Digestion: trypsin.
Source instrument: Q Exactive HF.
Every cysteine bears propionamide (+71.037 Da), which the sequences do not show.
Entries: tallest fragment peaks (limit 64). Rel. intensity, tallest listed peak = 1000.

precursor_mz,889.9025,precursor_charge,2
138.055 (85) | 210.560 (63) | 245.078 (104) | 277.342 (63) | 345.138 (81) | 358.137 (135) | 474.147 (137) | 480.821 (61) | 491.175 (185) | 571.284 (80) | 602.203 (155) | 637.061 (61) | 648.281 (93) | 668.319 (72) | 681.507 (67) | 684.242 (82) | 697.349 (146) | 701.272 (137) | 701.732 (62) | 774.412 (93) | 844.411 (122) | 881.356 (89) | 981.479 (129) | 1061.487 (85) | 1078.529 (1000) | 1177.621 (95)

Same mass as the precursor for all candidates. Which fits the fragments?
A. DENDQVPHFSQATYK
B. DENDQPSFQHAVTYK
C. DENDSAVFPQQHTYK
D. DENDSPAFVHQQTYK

A, namely DENDQVPHFSQATYK.

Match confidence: 99%
Ions assigned: b2 at 245.08; internal-NDQ at 358.14; b4 at 474.15; b5 at 602.20; b6-NH3 at 684.24; y6 at 697.35; b6 at 701.27; y7 at 844.41; y8 at 981.48; y9 at 1078.53